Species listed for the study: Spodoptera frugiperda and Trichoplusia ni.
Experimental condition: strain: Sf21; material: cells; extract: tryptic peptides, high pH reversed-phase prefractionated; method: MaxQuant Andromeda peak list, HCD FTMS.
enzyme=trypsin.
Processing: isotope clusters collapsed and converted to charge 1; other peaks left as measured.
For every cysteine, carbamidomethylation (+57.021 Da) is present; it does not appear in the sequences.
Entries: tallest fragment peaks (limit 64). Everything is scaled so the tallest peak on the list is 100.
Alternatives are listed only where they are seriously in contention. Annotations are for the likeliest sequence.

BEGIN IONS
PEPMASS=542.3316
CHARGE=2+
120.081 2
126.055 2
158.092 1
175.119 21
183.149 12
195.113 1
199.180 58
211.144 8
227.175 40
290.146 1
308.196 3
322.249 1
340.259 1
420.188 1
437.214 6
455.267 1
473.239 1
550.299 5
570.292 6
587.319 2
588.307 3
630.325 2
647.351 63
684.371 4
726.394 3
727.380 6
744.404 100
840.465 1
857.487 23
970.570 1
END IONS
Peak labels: 744.40 (y6+), 647.35 (y5+), 199.18 (a2+), 227.18 (b2+), 857.49 (y7+), 175.12 (y1+), 183.15 (LP-CO internal), 211.14 (LP internal), 570.29 (PPIFD internal), 437.21 (y3+), 727.38 (y6-NH3+), 550.30 (y4+), 308.20 (LPP internal), 726.39 (y6-H2O+), 630.33 (y5-NH3+), 120.08 (Imm-F), 473.24 (PIFD internal), 420.19 (y3-NH3+), 455.27 (PPIF internal), 340.26 (b3+), 840.47 (y7-NH3+), 970.57 (y8+), 322.25 (b3-H2O+), 195.11 (PP internal), 290.15 (y2+), 158.09 (y1-NH3+)
Possible peptides:
  LILPPIFDR - firm, 99%
Precursor mass error: -0.2 ppm
Explained intensity: 97%
Cleavages seen: 8 of 8
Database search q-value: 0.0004
Observed mass: 1082.649 Da